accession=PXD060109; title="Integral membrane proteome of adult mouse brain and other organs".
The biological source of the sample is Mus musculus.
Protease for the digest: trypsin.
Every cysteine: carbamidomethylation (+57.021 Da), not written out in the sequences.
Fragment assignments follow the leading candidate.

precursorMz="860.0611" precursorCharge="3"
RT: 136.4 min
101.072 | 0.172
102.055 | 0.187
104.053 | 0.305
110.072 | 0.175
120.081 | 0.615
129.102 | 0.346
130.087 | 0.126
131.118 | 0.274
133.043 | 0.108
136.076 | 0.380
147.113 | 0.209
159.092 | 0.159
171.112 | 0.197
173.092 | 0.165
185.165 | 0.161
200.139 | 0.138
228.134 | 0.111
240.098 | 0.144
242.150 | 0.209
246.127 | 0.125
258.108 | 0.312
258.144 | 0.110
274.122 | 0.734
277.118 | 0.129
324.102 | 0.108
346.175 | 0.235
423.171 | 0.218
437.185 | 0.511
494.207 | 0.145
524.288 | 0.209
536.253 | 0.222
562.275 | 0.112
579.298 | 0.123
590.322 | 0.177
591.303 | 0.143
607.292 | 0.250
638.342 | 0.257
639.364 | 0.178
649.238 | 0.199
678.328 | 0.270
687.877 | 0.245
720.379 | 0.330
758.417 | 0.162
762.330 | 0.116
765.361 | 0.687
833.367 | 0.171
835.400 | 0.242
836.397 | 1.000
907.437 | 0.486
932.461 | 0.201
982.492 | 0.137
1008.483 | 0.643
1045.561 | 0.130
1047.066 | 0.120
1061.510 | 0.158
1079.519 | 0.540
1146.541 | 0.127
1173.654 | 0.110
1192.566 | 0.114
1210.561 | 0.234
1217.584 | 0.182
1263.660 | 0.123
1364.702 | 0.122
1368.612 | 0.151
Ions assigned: 147.113 = y1, 591.303 = y5, 678.328 = y6, 765.361 = y7, 836.397 = y8, 907.437 = y9, 1008.483 = y10, 1079.519 = y11, 1210.561 = y12, 274.122 = b2, 437.185 = b3, 536.253 = b4, 607.292 = b5, 720.379 = b6, 835.400 = b7, 1368.612 = b11, 129.102 = y1-H2O, 130.087 = y1-NH3, 258.144 = y2-H2O, 1061.510 = y11-H2O, 246.127 = a2, 579.298 = a5, 171.112 = internal VA, 173.092 = internal AT, 240.098 = internal EQ-H2O, 258.108 = internal EQ, 277.118 = internal FE, 324.102 = internal CY, 423.171 = internal CYV, 494.207 = internal CYVA, 101.072 = Q immonium, 102.055 = E immonium, 104.053 = M immonium, 120.081 = F immonium, 133.043 = C(cam) immonium, 136.076 = Y immonium
Likeliest peptide: LCYVALDFEQEMATAASSSS[Formyl]LEK (low, 45%) / LCYVALDFEQEMATAASSS[Formyl]SLEK (low, 40%) / anything else (very low, 15%)
The doubt is over which residue is modified.